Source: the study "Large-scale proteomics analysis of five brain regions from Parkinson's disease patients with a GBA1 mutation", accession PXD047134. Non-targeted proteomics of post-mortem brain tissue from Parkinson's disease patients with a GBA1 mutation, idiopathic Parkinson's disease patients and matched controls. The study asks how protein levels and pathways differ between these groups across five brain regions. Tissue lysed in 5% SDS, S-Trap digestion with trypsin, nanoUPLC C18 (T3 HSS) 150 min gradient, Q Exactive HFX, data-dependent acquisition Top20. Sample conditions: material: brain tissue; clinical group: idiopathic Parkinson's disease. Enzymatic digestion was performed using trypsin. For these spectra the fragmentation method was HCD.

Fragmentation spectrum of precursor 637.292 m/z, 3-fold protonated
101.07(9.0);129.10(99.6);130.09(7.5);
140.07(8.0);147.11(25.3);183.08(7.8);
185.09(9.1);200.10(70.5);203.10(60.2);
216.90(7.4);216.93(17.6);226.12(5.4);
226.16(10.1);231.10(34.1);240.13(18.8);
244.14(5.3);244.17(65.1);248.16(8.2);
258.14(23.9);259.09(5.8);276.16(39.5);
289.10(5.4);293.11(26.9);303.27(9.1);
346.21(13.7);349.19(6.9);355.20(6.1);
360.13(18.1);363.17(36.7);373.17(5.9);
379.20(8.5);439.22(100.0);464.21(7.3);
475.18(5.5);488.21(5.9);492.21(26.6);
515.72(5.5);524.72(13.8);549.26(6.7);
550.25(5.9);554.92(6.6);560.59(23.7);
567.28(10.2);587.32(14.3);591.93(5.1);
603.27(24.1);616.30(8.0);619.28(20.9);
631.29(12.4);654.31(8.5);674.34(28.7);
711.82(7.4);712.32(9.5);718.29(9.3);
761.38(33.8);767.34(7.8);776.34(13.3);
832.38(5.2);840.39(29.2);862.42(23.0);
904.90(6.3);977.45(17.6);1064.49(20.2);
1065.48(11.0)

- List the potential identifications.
  TEKEDDKSDTSSSQQPK, probability 0.99

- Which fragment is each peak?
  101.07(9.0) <Imm-Q>;129.10(99.6) <y1-H2O>;130.09(7.5) <y1-NH3>;
140.07(8.0) <unassigned>;147.11(25.3) <y1>;183.08(7.8) <unassigned>;
185.09(9.1) <unassigned>;200.10(70.5) <unassigned>;203.10(60.2) <a2>;
216.90(7.4) <unassigned>;216.93(17.6) <unassigned>;226.12(5.4) <unassigned>;
226.16(10.1) <y2-H2O>;231.10(34.1) <b2>;240.13(18.8) <unassigned>;
244.14(5.3) <unassigned>;244.17(65.1) <y2>;248.16(8.2) <unassigned>;
258.14(23.9) <unassigned>;259.09(5.8) <unassigned>;276.16(39.5) <unassigned>;
289.10(5.4) <unassigned>;293.11(26.9) <unassigned>;303.27(9.1) <unassigned>;
346.21(13.7) <unassigned>;349.19(6.9) <unassigned>;355.20(6.1) <y3-NH3>;
360.13(18.1) <unassigned>;363.17(36.7) <unassigned>;373.17(5.9) <KED internal>;
379.20(8.5) <unassigned>;439.22(100.0) <unassigned>;464.21(7.3) <unassigned>;
475.18(5.5) <unassigned>;488.21(5.9) <unassigned>;492.21(26.6) <unassigned>;
515.72(5.5) <b9-H2O++>;524.72(13.8) <b9++>;549.26(6.7) <unassigned>;
550.25(5.9) <unassigned>;554.92(6.6) <unassigned>;560.59(23.7) <y15+++>;
567.28(10.2) <unassigned>;587.32(14.3) <y5>;591.93(5.1) <unassigned>;
603.27(24.1) <b5>;616.30(8.0) <unassigned>;619.28(20.9) <unassigned>;
631.29(12.4) <precursor-H2O+++>;654.31(8.5) <y12++>;674.34(28.7) <y6>;
711.82(7.4) <y13++>;712.32(9.5) <y13++ iso1>;718.29(9.3) <b6>;
761.38(33.8) <y7>;767.34(7.8) <y14-H2O++>;776.34(13.3) <y14++>;
832.38(5.2) <unassigned>;840.39(29.2) <y15++>;862.42(23.0) <y8>;
904.90(6.3) <unassigned>;977.45(17.6) <y9>;1064.49(20.2) <y10>;
1065.48(11.0) <unassigned>